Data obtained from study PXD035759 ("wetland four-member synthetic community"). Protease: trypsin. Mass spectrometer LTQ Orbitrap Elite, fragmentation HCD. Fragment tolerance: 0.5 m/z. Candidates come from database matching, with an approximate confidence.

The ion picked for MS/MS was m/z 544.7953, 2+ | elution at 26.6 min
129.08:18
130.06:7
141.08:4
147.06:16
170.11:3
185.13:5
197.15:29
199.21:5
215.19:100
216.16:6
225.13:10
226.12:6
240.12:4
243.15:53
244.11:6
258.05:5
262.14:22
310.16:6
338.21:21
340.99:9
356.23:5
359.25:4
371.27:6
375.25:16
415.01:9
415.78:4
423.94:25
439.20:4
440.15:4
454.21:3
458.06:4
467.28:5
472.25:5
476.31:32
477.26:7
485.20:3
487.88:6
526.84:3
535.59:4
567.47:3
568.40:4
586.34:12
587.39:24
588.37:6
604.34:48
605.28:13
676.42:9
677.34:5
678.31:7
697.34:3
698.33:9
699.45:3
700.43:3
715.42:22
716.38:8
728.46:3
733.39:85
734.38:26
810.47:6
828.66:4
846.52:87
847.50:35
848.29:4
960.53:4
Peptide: ELLEQTLDK
Posterior probability: 0.99
Molecular formula: C47H81N11O18 | Calculated monoisotopic mass: 1087.5761 Da | Intensity explained: 76% | Bonds covered: 7 of 8
Assignments: 147.06 [y1], 262.14 [y2], 375.25 [y3], 476.31 [y4], 604.34 [y5], 733.39 [y6], 846.52 [y7], 423.94 [y7++], 243.15 [b2], 356.23 [b3], 485.20 [b4], 129.08 [y1-H2O], 586.34 [y5-H2O], 587.39 [y5-NH3], 715.42 [y6-H2O], 225.13 [b2-H2O], 338.21 [b3-H2O], 467.28 [b4-H2O], 697.34 [b6-NH3], 810.47 [b7-NH3], 215.19 [a2], 477.26 [y4 isotope], 588.37 [y5-NH3 isotope], 605.28 [y5 isotope], 734.38 [y6 isotope], 847.50 [y7 isotope]